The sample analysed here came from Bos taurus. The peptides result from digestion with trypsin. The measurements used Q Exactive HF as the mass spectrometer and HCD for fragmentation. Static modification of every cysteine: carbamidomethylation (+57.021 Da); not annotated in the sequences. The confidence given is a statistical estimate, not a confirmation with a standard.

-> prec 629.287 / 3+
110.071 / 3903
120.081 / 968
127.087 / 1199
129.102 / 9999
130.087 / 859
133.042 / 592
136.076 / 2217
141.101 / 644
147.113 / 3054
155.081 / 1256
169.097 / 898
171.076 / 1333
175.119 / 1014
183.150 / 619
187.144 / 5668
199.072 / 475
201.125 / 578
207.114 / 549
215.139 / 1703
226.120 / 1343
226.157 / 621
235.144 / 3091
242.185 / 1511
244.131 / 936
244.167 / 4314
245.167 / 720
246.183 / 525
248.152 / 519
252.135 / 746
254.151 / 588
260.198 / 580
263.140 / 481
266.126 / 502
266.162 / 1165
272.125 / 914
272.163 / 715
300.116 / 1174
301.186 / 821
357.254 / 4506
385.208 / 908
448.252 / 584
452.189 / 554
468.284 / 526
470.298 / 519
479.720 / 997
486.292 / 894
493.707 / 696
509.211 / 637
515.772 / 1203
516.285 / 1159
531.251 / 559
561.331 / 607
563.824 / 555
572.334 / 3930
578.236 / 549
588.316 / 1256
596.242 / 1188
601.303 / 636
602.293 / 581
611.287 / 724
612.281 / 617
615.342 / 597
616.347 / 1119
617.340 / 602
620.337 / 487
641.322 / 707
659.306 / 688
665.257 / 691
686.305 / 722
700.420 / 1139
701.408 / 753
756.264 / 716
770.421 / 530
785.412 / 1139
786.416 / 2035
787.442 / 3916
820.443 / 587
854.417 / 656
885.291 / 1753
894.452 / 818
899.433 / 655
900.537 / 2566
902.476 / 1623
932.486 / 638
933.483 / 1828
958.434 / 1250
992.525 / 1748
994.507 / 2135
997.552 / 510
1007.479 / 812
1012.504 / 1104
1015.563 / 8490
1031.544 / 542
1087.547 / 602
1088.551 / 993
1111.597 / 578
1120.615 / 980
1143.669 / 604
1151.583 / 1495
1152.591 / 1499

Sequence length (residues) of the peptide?
The peptide has 17 residues.

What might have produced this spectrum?
HQDAGSCEVNSLACLPK (very high)

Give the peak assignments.
y1	147.113
y2	244.167
y3	357.254
y5	588.316
y6	701.408
y8	902.476
b2	266.126
b4	452.189
b5	509.211
b6	596.242
b7	756.264
y1-18	129.102
y1-17	130.087
y2-18	226.157
y7-18	770.421
b6-18	578.236
imm. H	110.071
imm. C(cam)	133.042

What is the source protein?
Amine oxidase [copper-containing] 3 (AOC3, Q9TTK6), residues 728 to 744.

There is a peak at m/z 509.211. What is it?
The peak at m/z 509.211 is assigned to b5, which represents the first 5 residues (HQDAG), charge 1+.